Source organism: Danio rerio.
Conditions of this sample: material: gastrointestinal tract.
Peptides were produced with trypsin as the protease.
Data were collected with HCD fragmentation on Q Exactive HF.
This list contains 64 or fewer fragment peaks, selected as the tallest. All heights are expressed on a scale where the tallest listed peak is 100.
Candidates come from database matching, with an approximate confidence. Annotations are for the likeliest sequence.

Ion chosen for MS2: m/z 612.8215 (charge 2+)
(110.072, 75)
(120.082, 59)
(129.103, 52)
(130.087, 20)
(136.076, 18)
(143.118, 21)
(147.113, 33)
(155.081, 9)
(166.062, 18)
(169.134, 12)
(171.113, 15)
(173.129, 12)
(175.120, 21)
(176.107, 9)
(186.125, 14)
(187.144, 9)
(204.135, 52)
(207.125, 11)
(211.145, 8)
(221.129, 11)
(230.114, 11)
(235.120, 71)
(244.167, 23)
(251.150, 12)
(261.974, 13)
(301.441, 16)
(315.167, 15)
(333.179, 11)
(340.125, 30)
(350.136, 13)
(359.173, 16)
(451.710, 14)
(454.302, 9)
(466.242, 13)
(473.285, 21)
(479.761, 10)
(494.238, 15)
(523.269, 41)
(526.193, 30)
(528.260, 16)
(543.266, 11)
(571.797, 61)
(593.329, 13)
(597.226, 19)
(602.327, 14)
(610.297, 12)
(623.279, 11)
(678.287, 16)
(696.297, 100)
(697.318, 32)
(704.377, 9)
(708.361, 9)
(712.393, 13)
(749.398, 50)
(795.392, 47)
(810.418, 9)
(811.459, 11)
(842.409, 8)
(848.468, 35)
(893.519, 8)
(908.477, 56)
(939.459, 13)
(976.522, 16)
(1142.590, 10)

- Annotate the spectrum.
  120.08 imm F, 175.12 y1, 221.13 a2, 359.17 b3-H2O, 473.29 y4, 479.76 y8-H2O^2, 602.33 y5, 749.40 y6, 848.47 y7, 976.52 y8

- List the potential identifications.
  FTQVFEGIQR [0.99]

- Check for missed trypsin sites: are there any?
  No.